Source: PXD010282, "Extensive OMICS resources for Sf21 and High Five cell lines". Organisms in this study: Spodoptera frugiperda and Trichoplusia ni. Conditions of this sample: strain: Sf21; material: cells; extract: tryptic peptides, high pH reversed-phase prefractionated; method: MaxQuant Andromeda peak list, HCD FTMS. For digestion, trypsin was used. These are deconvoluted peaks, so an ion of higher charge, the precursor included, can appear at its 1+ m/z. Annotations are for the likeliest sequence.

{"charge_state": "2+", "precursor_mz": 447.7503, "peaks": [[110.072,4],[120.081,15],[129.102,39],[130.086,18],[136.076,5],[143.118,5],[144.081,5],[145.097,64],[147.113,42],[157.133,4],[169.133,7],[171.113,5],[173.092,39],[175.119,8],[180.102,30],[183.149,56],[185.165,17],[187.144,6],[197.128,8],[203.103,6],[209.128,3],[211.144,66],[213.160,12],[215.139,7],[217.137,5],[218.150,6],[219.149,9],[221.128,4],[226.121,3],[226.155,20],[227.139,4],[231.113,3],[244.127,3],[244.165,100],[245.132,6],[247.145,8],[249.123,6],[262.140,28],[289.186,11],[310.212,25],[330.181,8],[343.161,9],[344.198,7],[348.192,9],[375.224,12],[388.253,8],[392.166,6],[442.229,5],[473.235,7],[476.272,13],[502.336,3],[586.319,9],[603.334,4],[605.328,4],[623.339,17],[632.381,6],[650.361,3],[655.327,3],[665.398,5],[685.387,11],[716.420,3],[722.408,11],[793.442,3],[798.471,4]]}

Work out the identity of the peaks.
244.165 -> a3; 145.097 -> a2; 147.113 -> y1; 173.092 -> b2; 129.102 -> y1-H2O; 262.140 -> y2; 130.086 -> y1-NH3; 623.339 -> y5; 120.081 -> imm(F); 476.272 -> y4; 375.224 -> y3; 722.408 -> y6; 348.192 -> internal VFT; 219.149 -> internal VF-CO; 197.128 -> internal TI-H2O; 247.145 -> internal VF; 330.181 -> internal VFT-H2O; 215.139 -> internal TI; 249.123 -> internal FT; 187.144 -> internal TI-CO; 171.113 -> internal AV; 143.118 -> internal AV-CO; 221.128 -> internal FT-CO; 605.328 -> y5-H2O; 231.113 -> internal FT-H2O; 244.127 -> y2-H2O; 793.442 -> y7

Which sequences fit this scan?
TAVFTIDK, very high